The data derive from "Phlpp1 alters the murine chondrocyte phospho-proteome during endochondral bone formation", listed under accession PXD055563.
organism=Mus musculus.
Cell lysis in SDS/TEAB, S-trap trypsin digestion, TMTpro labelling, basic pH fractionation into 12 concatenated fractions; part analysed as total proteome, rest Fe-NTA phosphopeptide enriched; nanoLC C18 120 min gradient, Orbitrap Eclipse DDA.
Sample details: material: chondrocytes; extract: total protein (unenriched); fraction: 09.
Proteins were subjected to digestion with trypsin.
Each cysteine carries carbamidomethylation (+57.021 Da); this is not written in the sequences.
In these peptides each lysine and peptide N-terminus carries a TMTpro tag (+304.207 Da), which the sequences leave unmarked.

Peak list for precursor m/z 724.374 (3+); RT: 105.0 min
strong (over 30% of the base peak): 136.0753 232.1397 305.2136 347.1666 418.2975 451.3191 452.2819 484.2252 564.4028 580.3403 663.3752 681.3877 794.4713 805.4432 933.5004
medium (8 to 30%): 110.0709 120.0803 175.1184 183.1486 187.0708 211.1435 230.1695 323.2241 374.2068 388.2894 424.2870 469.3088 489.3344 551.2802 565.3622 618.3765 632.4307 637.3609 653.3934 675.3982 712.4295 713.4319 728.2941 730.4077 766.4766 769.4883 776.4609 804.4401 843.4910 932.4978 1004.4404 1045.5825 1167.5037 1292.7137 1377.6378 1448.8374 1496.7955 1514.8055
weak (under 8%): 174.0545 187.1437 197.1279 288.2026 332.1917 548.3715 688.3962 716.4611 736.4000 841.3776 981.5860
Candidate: FQTIPLYYIEDHN[Deamidated]GR
Confidence: 99%
Mods: deamidation on N13; Chemical formula: C94[13C]7H148N22[15N]2O29; Bonds covered: 12 of 14; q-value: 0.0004; Organism: Mus musculus
Assignments:
- 110.0709: imm. H
- 120.0803: imm. F
- 136.0753: imm. Y
- 175.1184: y1
- 183.1486: int. IP-CO
- 211.1435: int. IP
- 232.1397: y2
- 305.2136: whole tag
- 347.1666: y3
- 374.2068: int. PLY
- 424.2870: a1
- 452.2819: b1
- 484.2252: y4
- 580.3403: b2
- 653.3934: a3
- 663.3752: b3-H2O
- 681.3877: b3
- 728.2941: y6
- 766.4766: a4
- 776.4609: b4-H2O
- 794.4713: b4
- 841.3776: y7
- 1004.4404: y8
- 1167.5037: y9
- 1377.6378: y11